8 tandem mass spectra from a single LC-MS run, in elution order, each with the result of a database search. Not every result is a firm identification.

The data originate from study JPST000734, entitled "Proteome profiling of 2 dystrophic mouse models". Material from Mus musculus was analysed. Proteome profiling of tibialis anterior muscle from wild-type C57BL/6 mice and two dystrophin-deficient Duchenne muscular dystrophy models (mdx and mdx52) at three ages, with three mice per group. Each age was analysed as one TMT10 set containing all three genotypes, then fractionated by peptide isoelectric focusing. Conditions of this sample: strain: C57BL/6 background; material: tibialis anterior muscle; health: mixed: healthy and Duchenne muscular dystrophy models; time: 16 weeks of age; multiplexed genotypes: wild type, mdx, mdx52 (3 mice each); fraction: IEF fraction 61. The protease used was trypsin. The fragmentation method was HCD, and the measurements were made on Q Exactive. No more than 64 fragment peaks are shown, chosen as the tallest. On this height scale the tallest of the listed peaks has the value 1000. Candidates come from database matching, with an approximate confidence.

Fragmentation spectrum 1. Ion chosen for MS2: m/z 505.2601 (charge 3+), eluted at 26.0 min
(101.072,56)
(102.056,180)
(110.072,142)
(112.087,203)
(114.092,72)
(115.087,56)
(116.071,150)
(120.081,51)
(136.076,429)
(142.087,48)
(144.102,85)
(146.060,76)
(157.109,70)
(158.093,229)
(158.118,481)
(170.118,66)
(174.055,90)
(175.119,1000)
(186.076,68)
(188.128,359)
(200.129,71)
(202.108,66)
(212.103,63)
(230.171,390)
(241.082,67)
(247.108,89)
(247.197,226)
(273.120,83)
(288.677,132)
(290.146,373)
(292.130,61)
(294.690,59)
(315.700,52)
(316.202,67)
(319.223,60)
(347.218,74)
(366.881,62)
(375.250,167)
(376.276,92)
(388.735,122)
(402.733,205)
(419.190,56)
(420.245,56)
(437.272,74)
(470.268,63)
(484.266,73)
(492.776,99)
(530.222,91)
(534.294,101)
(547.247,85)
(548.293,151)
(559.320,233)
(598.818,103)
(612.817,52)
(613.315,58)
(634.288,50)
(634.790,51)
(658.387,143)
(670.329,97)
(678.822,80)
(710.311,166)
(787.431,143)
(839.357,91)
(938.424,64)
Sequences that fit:
1. (tmt)-W(kyn)RVEYQEDR (90%)
What each peak is: 101.072 -> imm(Q) | 102.056 -> imm(E) | 112.087 -> imm(R-NH3) | 136.076 -> imm(Y) | 157.109 -> y1-H2O | 158.093 -> y1-NH3 | 175.119 -> y1 | 230.171 -> whole tag | 273.120 -> y2-NH3 | 288.677 -> b2++ | 290.146 -> y2 | 292.130 -> internal YQ | 402.733 -> b4++ | 419.190 -> y3 | 420.245 -> b1 | 484.266 -> b5++ | 530.222 -> y4-NH3 | 547.247 -> y4 | 548.293 -> b6++ | 559.320 -> b2-NH3 | 612.817 -> b7++ | 613.315 -> b7++ isotope | 658.387 -> b3-NH3 | 670.329 -> b8++ | 710.311 -> y5 | 787.431 -> b4-NH3 | 839.357 -> y6 | 938.424 -> y7

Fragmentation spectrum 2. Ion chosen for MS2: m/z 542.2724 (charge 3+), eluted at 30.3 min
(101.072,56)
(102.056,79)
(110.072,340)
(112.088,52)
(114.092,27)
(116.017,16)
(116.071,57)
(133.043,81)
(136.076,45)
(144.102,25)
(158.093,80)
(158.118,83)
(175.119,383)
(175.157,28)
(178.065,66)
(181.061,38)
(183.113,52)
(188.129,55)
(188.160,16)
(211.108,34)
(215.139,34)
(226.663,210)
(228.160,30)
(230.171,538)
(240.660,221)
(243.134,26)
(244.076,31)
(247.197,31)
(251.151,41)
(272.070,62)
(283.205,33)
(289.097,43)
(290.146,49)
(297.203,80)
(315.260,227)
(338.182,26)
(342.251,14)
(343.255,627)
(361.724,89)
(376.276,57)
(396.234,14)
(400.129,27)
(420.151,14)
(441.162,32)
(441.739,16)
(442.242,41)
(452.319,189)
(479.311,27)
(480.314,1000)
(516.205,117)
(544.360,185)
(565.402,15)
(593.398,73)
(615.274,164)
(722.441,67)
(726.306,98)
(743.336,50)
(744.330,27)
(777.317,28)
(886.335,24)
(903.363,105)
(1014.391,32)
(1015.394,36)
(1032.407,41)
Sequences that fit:
1. (tmt)-IHLEC(cam)QVD(-h2o)EDR (75%)
2. (tmt)-IHLEC(cam)QVDE(-h2o)DR (10%)
Localization is not certain.
What each peak is for the first candidate: 101.072 -> imm(Q) | 102.056 -> imm(E) | 110.072 -> imm(H) | 112.088 -> imm(R-NH3) | 133.043 -> imm(C(cam)) | 158.093 -> y1-NH3 | 175.119 -> y1 | 215.139 -> internal LE-CO | 230.171 -> whole tag | 240.660 -> b2++ | 243.134 -> internal LE | 251.151 -> internal HL | 289.097 -> internal C(cam)Q | 290.146 -> y2 | 297.203 -> b3++ | 315.260 -> a1 | 343.255 -> b1 | 361.724 -> b4++ | 441.162 -> internal VD(-h2o)ED | 441.739 -> b5++ | 452.319 -> a2 | 480.314 -> b2 | 516.205 -> y4 | 565.402 -> a3 | 593.398 -> b3 | 615.274 -> y5 | 722.441 -> b4 | 726.306 -> y6-NH3 | 743.336 -> y6 | 886.335 -> y7-NH3 | 903.363 -> y7 | 1014.391 -> y8-H2O | 1015.394 -> y8-H2O isotope | 1032.407 -> y8

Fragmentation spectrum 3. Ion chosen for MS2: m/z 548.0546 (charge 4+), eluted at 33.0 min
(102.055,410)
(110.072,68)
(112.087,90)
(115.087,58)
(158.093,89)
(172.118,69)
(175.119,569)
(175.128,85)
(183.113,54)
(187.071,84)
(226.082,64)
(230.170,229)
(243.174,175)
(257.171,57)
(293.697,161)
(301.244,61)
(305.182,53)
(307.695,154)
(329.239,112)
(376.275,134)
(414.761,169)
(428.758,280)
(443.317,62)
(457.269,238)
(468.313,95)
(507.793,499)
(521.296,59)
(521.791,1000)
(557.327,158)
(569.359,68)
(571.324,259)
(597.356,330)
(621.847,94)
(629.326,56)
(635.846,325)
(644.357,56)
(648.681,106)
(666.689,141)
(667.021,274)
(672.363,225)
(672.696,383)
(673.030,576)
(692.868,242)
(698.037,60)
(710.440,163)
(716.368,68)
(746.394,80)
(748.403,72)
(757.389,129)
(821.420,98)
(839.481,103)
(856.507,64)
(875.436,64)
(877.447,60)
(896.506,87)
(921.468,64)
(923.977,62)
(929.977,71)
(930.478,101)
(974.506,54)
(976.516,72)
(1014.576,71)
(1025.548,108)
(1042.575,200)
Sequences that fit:
1. (tmt)-IM(ox)VSRSEVDMLK(tmt)IR with a potassium ion in place of a proton (+37.956 Da); the site is not settled (35%)
What each peak is: 102.055 -> imm(E) | 112.087 -> imm(R-NH3) | 158.093 -> y1-NH3 | 175.119 -> y1 | 230.170 -> whole tag | 521.791 -> y6++ | 571.324 -> y7++ | 635.846 -> y8++ | 672.363 -> b13+++ | 672.696 -> b13+++ isotope | 673.030 -> b13+++ 2nd isotope | 748.403 -> y10-H2O++ | 923.977 -> y13++ | 1025.548 -> y6-NH3 | 1042.575 -> y6

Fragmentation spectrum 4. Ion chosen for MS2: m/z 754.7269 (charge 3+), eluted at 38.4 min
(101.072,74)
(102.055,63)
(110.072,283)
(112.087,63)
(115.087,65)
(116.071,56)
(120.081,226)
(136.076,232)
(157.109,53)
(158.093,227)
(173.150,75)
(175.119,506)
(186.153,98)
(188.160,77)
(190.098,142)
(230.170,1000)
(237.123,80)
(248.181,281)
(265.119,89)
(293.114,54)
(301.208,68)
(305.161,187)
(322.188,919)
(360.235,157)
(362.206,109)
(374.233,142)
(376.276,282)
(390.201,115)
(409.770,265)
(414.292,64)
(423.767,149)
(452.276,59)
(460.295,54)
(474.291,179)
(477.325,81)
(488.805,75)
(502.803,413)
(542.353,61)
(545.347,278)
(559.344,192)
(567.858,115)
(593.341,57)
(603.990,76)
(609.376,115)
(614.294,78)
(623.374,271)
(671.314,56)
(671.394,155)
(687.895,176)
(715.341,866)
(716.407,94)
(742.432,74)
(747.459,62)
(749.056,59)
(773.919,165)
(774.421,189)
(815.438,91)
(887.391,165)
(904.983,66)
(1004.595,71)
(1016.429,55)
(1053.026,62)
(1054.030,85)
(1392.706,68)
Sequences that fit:
1. (tmt)-C(cam)K(tmt)VTGLQEGN(deam)TYEFR with an M+1 precursor (90%)
What each peak is: 101.072 -> imm(Q) | 102.055 -> imm(E) | 112.087 -> imm(R-NH3) | 120.081 -> imm(F) | 136.076 -> imm(Y) | 157.109 -> y1-H2O | 158.093 -> y1-NH3 | 175.119 -> y1 | 230.170 -> whole tag | 237.123 -> internal TY-CO | 265.119 -> internal TY | 293.114 -> internal YE | 305.161 -> y2-NH3 | 322.188 -> y2 | 362.206 -> a1 | 374.233 -> b2++ | 390.201 -> b1 | 423.767 -> b3++ | 474.291 -> b4++ | 502.803 -> b5++ | 559.344 -> b6++ | 614.294 -> y4 | 623.374 -> b7++ | 687.895 -> b8++ | 715.341 -> y5 | 716.407 -> b9++ | 747.459 -> b2 | 773.919 -> b10++ | 774.421 -> b10++ isotope | 815.438 -> b11-H2O++ | 887.391 -> y7 | 1004.595 -> b5 | 1016.429 -> y8

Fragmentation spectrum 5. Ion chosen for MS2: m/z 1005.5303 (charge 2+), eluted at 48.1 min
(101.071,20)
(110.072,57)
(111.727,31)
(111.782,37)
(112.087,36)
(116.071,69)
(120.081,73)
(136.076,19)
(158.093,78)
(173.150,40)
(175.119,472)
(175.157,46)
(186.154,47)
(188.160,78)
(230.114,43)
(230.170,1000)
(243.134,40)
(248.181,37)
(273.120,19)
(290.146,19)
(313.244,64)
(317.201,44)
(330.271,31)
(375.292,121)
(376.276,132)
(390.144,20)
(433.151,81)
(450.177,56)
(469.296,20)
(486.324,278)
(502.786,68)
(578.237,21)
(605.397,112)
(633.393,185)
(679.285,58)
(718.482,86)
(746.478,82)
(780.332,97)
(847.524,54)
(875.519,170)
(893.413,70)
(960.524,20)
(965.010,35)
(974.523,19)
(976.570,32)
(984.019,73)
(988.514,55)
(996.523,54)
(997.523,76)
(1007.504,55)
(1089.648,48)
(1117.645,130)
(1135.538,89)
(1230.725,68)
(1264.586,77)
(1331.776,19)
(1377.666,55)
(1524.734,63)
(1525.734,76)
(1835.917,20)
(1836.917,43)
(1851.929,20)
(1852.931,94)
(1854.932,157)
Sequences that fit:
1. (tmt)-KQFLEELLTTQC(cam)DR (70%)
2. K(tmt)QFLEELLTTQC(cam)DR (30%)
Localization is not certain.
What each peak is for the first candidate: 101.071 -> imm(Q) | 112.087 -> imm(R-NH3) | 120.081 -> imm(F) | 158.093 -> y1-NH3 | 175.119 -> y1 | 230.114 -> internal TQ | 230.170 -> whole tag | 243.134 -> internal LE | 273.120 -> y2-NH3 | 290.146 -> y2 | 330.271 -> a1 | 390.144 -> internal TQC(cam) | 433.151 -> y3-NH3 | 450.177 -> y3 | 469.296 -> b2-NH3 | 486.324 -> b2 | 578.237 -> y4 | 605.397 -> a3 | 633.393 -> b3 | 679.285 -> y5 | 718.482 -> a4 | 746.478 -> b4 | 780.332 -> y6 | 847.524 -> a5 | 875.519 -> b5 | 893.413 -> y7 | 996.523 -> p-H2O++ | 1089.648 -> a7 | 1117.645 -> b7 | 1135.538 -> y9 | 1230.725 -> b8 | 1264.586 -> y10 | 1331.776 -> b9 | 1377.666 -> y11 | 1524.734 -> y12 | 1525.734 -> y12 isotope

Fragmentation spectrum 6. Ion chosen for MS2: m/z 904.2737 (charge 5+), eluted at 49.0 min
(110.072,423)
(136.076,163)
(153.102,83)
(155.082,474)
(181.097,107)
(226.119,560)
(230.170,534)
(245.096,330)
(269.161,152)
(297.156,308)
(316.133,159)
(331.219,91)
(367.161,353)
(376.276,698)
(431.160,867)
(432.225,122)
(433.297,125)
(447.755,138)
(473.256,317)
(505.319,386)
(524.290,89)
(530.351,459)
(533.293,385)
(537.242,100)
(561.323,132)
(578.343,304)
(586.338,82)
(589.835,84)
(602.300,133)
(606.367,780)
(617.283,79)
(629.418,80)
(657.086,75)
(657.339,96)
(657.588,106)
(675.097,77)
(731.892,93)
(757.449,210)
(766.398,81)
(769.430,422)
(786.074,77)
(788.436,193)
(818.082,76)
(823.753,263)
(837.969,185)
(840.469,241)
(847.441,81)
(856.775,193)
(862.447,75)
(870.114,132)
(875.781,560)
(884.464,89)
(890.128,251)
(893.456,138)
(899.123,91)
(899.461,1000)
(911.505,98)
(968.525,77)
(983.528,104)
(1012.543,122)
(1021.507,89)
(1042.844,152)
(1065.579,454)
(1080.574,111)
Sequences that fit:
1. (tmt)-QDLPK(tmt)DC(cam)FIVYQGHHGDVGAPM(ox)ADVILPGAAYTEK(tmt) with an M+1 precursor (80%)
2. (tmt)-QDLPK(tmt)DC(cam)FIVYQGHHGDVGAP(ox)MADVILPGAAYTEK(tmt) with an M+1 precursor (10%)
3. (tmt)-QDLPK(tmt)DC(cam)FIVYQGHH(ox)GDVGAPMADVILPGAAYTEK(tmt) with an M+1 precursor (5%)
Localization is not certain.
What each peak is for the first candidate: 110.072 -> imm(H) | 136.076 -> imm(Y) | 155.082 -> internal PG | 226.119 -> internal GAP | 230.170 -> whole tag | 245.096 -> internal PM(ox) | 297.156 -> internal PGAA | 316.133 -> internal APM(ox) | 376.276 -> y1 | 431.160 -> internal PM(ox)AD | 473.256 -> b2 | 505.319 -> y2 | 524.290 -> y8-H2O++ | 533.293 -> y8++ | 578.343 -> b6++ | 586.338 -> b3 | 589.835 -> y9++ | 606.367 -> y3 | 731.892 -> b8++ | 766.398 -> b15+++ | 769.430 -> y4 | 788.436 -> b9++ | 823.753 -> b17+++ | 837.969 -> b10++ | 840.469 -> y5 | 856.775 -> b18+++ | 875.781 -> b19+++ | 899.461 -> b20+++ | 911.505 -> y6 | 968.525 -> y7 | 983.528 -> b12++ | 1042.844 -> b24+++ | 1065.579 -> y8 | 1080.574 -> b14++

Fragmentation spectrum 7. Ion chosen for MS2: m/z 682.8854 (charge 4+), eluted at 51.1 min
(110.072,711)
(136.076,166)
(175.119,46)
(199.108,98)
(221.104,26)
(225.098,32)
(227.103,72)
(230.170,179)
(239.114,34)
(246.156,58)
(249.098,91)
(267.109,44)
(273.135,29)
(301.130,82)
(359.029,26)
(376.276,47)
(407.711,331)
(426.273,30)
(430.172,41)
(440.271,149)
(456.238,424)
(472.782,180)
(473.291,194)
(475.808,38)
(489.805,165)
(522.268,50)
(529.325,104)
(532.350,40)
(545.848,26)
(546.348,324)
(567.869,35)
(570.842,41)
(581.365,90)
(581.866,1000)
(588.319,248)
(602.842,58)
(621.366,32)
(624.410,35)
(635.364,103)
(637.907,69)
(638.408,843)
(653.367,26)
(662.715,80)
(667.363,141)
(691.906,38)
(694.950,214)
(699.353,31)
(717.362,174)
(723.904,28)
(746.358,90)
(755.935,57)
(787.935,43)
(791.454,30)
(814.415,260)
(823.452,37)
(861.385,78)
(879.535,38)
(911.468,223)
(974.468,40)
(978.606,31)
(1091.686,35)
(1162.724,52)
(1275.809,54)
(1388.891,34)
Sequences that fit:
1. (tmt)-K(tmt)YEVLALLYHEPPEDD(-h2o)K(tmt) (90%)
What each peak is: 110.072 -> imm(H) | 136.076 -> imm(Y) | 199.108 -> internal EP-CO | 227.103 -> internal EP | 230.170 -> whole tag | 239.114 -> internal HE-CO | 249.098 -> internal HE-H2O | 267.109 -> internal HE | 273.135 -> internal YH-CO | 301.130 -> internal YH | 376.276 -> y1 | 407.711 -> y5++ | 430.172 -> internal YHE | 440.271 -> b3++ | 456.238 -> y6++ | 473.291 -> y2 | 489.805 -> b4++ | 546.348 -> b5++ | 581.866 -> b6++ | 588.319 -> y3 | 638.408 -> b7++ | 694.950 -> b8++ | 699.353 -> y4-H2O | 717.362 -> y4 | 814.415 -> y5 | 879.535 -> b3 | 911.468 -> y6 | 978.606 -> b4 | 1091.686 -> b5 | 1162.724 -> b6 | 1275.809 -> b7 | 1388.891 -> b8

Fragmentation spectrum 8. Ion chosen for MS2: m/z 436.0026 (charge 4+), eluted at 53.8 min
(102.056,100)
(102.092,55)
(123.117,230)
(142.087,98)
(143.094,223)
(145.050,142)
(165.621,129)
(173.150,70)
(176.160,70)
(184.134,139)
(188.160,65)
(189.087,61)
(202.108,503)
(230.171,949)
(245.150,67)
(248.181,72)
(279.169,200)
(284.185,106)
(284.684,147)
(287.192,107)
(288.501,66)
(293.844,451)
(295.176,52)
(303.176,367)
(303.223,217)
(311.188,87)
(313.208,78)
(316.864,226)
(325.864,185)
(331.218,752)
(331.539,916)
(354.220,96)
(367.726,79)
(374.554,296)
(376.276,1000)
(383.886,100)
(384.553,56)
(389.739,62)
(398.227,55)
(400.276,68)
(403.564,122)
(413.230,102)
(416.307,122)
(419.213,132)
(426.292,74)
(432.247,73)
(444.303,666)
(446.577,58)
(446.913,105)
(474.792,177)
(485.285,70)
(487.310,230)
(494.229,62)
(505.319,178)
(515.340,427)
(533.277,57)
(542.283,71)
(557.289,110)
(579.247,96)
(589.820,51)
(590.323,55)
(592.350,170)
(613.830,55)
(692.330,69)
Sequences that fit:
1. (tmt)-TLAILQIESEK(tmt) with a calcium ion in place of two protons (+37.947 Da) (unlocalised) (90%)
What each peak is: 102.056 -> imm(E) | 230.171 -> whole tag | 303.223 -> a1 | 331.218 -> b1 | 376.276 -> y1 | 416.307 -> a2 | 426.292 -> b2-H2O | 444.303 -> b2 | 487.310 -> y2-H2O | 505.319 -> y2 | 515.340 -> b3 | 557.289 -> y7++ | 592.350 -> y3 | 613.830 -> y8++